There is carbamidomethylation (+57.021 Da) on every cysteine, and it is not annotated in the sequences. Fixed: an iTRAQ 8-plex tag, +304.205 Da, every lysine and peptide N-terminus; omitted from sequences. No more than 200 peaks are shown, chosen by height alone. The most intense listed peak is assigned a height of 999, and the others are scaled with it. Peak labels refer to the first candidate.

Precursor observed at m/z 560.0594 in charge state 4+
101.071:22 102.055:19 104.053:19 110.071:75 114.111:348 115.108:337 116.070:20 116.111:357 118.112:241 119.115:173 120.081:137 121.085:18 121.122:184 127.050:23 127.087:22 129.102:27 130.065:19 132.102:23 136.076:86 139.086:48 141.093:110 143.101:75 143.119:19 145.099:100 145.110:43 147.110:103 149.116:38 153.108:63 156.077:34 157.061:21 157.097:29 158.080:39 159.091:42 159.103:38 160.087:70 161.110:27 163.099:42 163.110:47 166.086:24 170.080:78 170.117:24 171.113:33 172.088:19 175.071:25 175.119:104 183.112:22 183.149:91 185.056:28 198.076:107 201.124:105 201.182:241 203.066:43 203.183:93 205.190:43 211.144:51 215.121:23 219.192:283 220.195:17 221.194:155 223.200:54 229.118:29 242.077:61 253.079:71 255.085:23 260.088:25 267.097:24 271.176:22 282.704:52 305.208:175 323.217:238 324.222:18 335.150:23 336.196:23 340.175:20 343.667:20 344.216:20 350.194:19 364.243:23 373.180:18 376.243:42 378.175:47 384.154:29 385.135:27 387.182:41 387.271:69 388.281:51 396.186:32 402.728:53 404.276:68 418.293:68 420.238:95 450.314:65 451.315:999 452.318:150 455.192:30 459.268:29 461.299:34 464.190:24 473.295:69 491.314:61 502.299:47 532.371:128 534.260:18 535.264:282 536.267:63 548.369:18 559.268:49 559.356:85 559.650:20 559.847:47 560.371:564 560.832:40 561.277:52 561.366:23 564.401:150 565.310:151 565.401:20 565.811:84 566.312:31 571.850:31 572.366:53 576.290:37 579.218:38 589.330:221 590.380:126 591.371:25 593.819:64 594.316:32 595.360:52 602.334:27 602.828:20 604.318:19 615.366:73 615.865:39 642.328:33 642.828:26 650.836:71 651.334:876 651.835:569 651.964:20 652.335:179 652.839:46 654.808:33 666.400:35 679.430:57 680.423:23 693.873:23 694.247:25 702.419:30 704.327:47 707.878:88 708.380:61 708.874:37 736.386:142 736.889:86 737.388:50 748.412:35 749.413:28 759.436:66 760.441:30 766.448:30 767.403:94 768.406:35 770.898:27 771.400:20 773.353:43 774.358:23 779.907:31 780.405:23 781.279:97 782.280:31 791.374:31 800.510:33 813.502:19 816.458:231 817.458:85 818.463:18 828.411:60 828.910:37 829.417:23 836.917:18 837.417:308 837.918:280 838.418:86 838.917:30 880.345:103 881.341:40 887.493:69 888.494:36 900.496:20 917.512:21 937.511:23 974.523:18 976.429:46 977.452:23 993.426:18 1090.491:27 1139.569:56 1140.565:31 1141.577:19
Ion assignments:
- 451.315: y1 +K
- 564.401: y2 +I
- 282.704: y2++
- 679.430: y3 +D
- 420.238: b1 +D
- 535.264: b2 +D
- 402.728: b4++ +IR
- 459.268: b5++ +L
- 565.310: b7++ +PD
- 593.819: b8++ +G
- 651.334: b9++ +D
- 707.878: b10++ +L
- 736.386: b11++ +G
- 779.907: b12++ +S
- 837.417: b13++ +D
- 642.328: b9-H2O++
- 770.898: b12-H2O++
- 828.411: b13-H2O++
- 242.077: int GSD-H2O
- 260.088: int GSD
- 385.135: int PDGD
- 114.111: tag reporter
- 115.108: tag reporter
- 116.111: tag reporter
- 118.112: tag reporter
- 119.115: tag reporter
- 121.122: tag reporter
- 452.318: y1 13C
- 536.267: b2 13C
- 565.401: y2 13C
- 565.811: b7++ 13C
- 566.312: b7++ 13C2
- 594.316: b8++ 13C
- 642.828: b9-H2O++ 13C
- 651.835: b9++ 13C
- 652.335: b9++ 13C2
- 652.839: b9++ 13C3
- 708.380: b10++ 13C
- 736.889: b11++ 13C
- 737.388: b11++ 13C2
- 771.400: b12-H2O++ 13C
- 780.405: b12++ 13C
- 828.910: b13-H2O++ 13C
- 829.417: b13-H2O++ 13C2
- 837.918: b13++ 13C
- 838.418: b13++ 13C2
- 838.917: b13++ 13C3
Shortlist:
  DDIRLPDGDLGSDIK: 99%
Chemical formula: C82[13C]14H161N25[15N]2O33; Monoisotopic mass: 2236.2160 Da; Mass error: -3.4 ppm; Share of listed intensity explained: 46%; Backbone bonds with an ion: 12 of 14; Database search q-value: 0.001; Protein: Eukaryotic translation initiation factor 5A (C7M84_016357, M9WSX9); Position in protein: 113-127; Precursor neutral mass: 2236.208 Da; Order not shown by the fragments: I3-R4, P6-D7

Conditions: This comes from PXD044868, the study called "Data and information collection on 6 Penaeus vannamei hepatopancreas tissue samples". Sample source (organism): Penaeus vannamei. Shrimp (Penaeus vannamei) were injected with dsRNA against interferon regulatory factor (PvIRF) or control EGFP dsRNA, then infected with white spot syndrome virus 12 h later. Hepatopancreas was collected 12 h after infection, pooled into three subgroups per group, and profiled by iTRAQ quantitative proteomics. The sample: material: hepatopancreas; treatment: white spot syndrome virus infection; time: 12 h post infection. Enzymatic digestion was performed using trypsin. The mass spectrometer used for acquisition was Q Exactive HF.